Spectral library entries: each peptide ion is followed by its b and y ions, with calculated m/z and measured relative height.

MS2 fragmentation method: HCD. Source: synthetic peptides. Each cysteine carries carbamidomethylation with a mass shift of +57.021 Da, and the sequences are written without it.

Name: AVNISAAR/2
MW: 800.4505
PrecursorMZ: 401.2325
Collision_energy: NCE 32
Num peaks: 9
171.113 27 b2
175.119 38 y1
246.156 4 y2
285.156 15 b3
317.193 11 y3
404.225 62 y4
517.309 28 y5
631.352 100 y6
730.421 2 y7

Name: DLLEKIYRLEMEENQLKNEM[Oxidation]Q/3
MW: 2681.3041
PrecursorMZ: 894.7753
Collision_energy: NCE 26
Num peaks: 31
147.076 100 y1
229.118 71 b2
294.112 50 y2
342.202 43 b3
423.154 7 y3
471.245 25 b4
516.298 14 b8^2
537.197 21 y4
572.840 7 b9^2
599.340 7 b5
637.361 39 b10^2
665.292 46 y5
702.881 11 b11^2
712.424 29 b6
767.403 43 b12^2
778.376 32 y6
831.924 32 b13^2
888.945 11 b14^2
904.419 11 y14^2
952.975 43 b15^2
985.951 46 y15^2
1009.517 36 b16^2
1020.478 14 y8
1042.493 68 y16^2
1073.564 32 b17^2
1106.541 54 y17^2
1130.586 18 b18^2
1171.062 50 y18^2
1195.107 29 b19^2
1227.604 18 y19^2
1268.625 29 b20^2

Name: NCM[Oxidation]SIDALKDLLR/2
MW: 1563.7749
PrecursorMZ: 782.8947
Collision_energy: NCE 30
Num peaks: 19
175.119 35 y1
275.081 71 b2
288.203 10 y2
401.287 47 y3
422.116 25 b3
509.148 23 b4
516.314 32 y4
572.340 26 y10^2
644.409 41 y5
645.858 27 y11^2
725.873 48 y12^2
737.259 9 b6
757.493 25 y6
828.530 66 y7
943.557 100 y8
1056.641 36 y9
1143.673 88 y10
1164.502 9 b10
1290.709 26 y11

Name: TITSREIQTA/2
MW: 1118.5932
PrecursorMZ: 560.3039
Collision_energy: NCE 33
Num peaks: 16
191.103 36 y2
215.139 32 b2
316.187 3 b3
319.161 3 y3
344.685 2 b6^2
401.227 1 b7^2
465.256 2 b8^2
515.780 2 b9^2
559.320 4 b5
688.362 14 b6
717.389 2 y6
801.446 20 b7
804.421 10 y7
905.469 100 y8
929.505 34 b8
1018.553 1 y9

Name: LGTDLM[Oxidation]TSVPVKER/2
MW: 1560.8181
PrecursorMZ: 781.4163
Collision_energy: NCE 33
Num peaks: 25
171.113 7 b2
175.119 16 y1
272.160 5 b3
304.162 8 y2
387.187 26 b4
432.257 11 y3
458.267 1 y8^2
500.271 8 b5
531.325 3 y4
531.784 6 y9^2
588.326 11 y10^2
628.378 100 y5
645.840 5 y11^2
647.307 4 b6
696.364 6 y12^2
724.874 9 y13^2
727.446 18 y6
748.355 1 b7
814.478 37 y7
835.387 1 b8
915.526 58 y8
934.455 1 b9
1062.561 24 y9
1175.645 5 y10
1290.672 3 y11